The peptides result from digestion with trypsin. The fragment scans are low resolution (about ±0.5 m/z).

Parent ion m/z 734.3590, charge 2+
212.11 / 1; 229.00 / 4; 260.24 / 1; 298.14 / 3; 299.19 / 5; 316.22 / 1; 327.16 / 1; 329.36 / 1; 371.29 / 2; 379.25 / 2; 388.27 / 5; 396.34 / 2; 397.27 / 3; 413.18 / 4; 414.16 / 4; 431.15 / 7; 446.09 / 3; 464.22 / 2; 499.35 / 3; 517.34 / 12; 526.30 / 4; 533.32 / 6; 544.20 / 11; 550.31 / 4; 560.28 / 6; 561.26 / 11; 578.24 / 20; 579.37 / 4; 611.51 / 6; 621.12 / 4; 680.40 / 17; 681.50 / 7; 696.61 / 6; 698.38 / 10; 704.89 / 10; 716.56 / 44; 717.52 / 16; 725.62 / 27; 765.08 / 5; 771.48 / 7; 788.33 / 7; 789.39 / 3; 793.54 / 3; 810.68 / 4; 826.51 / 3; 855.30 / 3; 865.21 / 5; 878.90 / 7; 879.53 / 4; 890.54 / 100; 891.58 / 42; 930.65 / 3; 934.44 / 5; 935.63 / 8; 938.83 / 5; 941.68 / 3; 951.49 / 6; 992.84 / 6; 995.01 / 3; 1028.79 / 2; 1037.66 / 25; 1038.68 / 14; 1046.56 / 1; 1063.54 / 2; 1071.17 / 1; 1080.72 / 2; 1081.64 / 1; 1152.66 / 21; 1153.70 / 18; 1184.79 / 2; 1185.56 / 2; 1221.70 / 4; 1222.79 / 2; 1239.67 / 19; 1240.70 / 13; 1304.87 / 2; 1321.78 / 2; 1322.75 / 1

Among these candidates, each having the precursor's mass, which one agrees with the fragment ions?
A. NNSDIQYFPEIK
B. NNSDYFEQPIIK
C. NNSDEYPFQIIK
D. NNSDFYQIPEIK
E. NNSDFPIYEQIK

(E)

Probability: 99%
Peak identities:
212.11: b2-NH3
229.00: b2
260.24: y2
298.14: b3-H2O
299.19: b3-NH3
371.29: y3-NH3
388.27: y3
397.27: y6++
413.18: b4-H2O
431.15: b4
499.35: y4-H2O
517.34: y4
550.31: a5
560.28: b5-H2O
561.26: b5-NH3
578.24: b5
579.37: b5 iso1
680.40: y5
681.50: y5 iso1
725.62: parent-H2O++
788.33: b7
789.39: b7 iso1
793.54: y6
890.54: y7
891.58: y7 iso1
934.44: b8-NH3
951.49: b8
1037.66: y8
1038.68: y8 iso1
1063.54: b9-NH3
1152.66: y9
1153.70: y9 iso1
1221.70: y10-H2O
1222.79: y10-H2O iso1
1239.67: y10
1240.70: y10 iso1
1321.78: b11
1322.75: b11 iso1